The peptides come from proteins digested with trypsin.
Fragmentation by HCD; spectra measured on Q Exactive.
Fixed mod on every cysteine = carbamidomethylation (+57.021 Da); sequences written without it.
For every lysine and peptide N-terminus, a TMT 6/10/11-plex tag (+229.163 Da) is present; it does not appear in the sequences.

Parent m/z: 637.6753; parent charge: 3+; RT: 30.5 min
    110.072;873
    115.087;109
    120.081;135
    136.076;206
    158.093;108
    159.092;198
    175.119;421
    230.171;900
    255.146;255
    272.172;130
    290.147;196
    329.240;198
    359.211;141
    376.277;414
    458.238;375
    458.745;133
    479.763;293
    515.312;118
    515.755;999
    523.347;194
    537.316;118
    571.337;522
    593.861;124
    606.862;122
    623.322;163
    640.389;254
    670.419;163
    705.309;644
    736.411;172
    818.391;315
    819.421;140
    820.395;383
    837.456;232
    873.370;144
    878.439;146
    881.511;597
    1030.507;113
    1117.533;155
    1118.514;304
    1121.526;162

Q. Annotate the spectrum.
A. 376.277: y1, 523.347: y2, 670.419: y3, 881.511: y5, 329.240: b1, 458.238: b6++, 1030.507: b7, 515.755: b7++, 120.081: imm. F, 230.171: tag ion

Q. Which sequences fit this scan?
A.
  VADREDDPNFFK | almost certain, 99%

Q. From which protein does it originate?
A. Glutamate dehydrogenase 2, mitochondrial (GLUD2, P49448), residues 57 to 68 (other genes whose proteins hold it: 1).

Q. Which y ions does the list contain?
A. y1, y2, y3 and y5.

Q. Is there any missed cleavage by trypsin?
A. Number missed: 1, directly after R4.

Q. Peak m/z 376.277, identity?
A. mz=376.277; ion=y1; description=the last residue (K), charge 1+